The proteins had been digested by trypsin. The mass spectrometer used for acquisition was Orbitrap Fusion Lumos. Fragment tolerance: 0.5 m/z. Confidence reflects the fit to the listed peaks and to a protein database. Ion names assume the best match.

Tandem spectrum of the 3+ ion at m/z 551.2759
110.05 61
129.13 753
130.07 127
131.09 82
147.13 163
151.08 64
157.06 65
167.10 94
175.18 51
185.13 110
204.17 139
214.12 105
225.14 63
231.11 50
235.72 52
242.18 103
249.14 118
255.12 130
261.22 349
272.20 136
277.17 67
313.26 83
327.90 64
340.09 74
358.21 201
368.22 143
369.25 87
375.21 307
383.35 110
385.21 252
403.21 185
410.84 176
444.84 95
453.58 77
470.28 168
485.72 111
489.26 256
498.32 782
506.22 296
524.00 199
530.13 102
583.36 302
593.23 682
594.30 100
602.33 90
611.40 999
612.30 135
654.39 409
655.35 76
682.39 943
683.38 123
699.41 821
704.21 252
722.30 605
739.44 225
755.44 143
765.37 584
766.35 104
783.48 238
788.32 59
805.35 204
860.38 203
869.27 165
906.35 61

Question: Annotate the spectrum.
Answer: 147.13 (y1), 204.17 (y2), 261.22 (y3), 375.21 (y4), 506.22 (y5), 593.23 (y6), 722.30 (y7), 869.27 (y8), 485.72 (y9^2+), 272.20 (b2), 385.21 (b3), 498.32 (b4), 611.40 (b5), 682.39 (b6), 783.48 (b7), 129.13 (y1-H2O), 358.21 (y4-NH3), 489.26 (y5-NH3), 255.12 (b2-NH3), 368.22 (b3-NH3), 383.35 (b7-H2O^2+), 470.28 (a4), 583.36 (a5), 654.39 (a6), 594.30 (y6 13C), 612.30 (b5 13C), 683.38 (b6 13C)

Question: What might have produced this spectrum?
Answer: DRLLLATM[Oxidation]ESMNGGK, confident

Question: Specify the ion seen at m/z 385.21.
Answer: Ion b3 is the peak at m/z 385.21: the first 3 residues (DRL), charge 1+.

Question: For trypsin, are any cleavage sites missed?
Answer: 1 found, after R2.